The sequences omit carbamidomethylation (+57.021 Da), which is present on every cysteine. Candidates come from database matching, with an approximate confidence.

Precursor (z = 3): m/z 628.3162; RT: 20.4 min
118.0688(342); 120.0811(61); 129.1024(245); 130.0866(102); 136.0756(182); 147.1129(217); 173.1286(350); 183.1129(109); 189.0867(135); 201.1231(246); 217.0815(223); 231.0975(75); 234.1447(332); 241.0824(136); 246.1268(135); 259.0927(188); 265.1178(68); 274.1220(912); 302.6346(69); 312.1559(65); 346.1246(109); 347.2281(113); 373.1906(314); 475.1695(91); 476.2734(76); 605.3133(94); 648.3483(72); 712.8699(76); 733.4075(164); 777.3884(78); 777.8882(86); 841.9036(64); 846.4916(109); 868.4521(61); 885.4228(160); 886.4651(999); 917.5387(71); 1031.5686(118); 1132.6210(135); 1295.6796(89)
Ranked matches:
1. ISEEEYTNAIKEEISK (99%)
Modified residues: none
Molecular formula: C81H131N19O32
Error: +3.2 ppm
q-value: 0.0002
Protein: 5-methyltetrahydropteroyltriglutamate--homocysteine S-methyltransferase (LOC100837608, I1IG93)
Position in protein: 458-473
Protein's organism: Brachypodium distachyon
Marked peaks:
118.0688(342) = n/a; 120.0811(61) = n/a; 129.1024(245) = y(1)-H2O; 130.0866(102) = y(1)-NH3; 136.0756(182) = imm. Y; 147.1129(217) = y(1); 173.1286(350) = a(2); 183.1129(109) = b(2)-H2O; 189.0867(135) = SE-CO internal; 201.1231(246) = b(2); 217.0815(223) = SE internal; 231.0975(75) = EE-CO internal; 234.1447(332) = y(2); 241.0824(136) = EE-H2O internal; 246.1268(135) = n/a; 259.0927(188) = EE internal; 265.1178(68) = YT internal; 274.1220(912) = n/a; 302.6346(69) = n/a; 312.1559(65) = b(3)-H2O; 346.1246(109) = SEE internal; 347.2281(113) = y(3); 373.1906(314) = n/a; 475.1695(91) = SEEE internal; 476.2734(76) = y(4); 605.3133(94) = y(5); 648.3483(72) = y(11) 2+; 712.8699(76) = y(12) 2+; 733.4075(164) = y(6); 777.3884(78) = y(13) 2+; 777.8882(86) = y(13) 2+ 13C; 841.9036(64) = y(14) 2+; 846.4916(109) = y(7); 868.4521(61) = n/a; 885.4228(160) = y(15) 2+; 886.4651(999) = n/a; 917.5387(71) = y(8); 1031.5686(118) = y(9); 1132.6210(135) = y(10); 1295.6796(89) = y(11)

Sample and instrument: Sample species: Brachypodium distachyon. Sample details: material: leaf; health: healthy; extract: co-immunoprecipitation eluate, in-gel trypsin digest. Digestion: trypsin. Data were collected with HCD fragmentation on Q Exactive HF.